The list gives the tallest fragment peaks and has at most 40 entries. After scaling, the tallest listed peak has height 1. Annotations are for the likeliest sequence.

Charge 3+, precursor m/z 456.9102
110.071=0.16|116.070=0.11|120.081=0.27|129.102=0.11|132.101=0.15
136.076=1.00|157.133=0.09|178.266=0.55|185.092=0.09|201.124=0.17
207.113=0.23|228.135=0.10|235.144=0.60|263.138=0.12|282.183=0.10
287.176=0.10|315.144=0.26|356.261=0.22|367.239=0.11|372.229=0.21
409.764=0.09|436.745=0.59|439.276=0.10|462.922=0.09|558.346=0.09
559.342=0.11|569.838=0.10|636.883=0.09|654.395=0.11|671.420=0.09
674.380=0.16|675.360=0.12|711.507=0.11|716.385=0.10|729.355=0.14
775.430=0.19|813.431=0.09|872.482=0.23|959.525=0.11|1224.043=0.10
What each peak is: 674.38 [y5] | 775.43 [y6 +T] | 872.48 [y7 +P] | 436.75 [y7(2+)] | 263.14 [b2 +YV] | 129.10 [y1-H2O] | 235.14 [a2] | 185.09 [internal SP] | 120.08 [F immonium] | 136.08 [Y immonium]
Putative IDs:
1. YVFSPTEELRK, probability 99%
Modifications: none
Mass error: +0.2 ppm
Intensity explained: 44%
Source protein: Tyrosine-protein kinase BTK (BTK, Q06187)
Order not fixed by the main ion series: Y1-V2, F3-S4, E7-K11

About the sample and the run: The specimen is from Homo sapiens. Recorded for this sample: clinical group: acute myeloid leukemia; extract: HLA-bound peptides (immunoprecipitation). Digestion enzyme: none used. The method of fragmentation was HCD.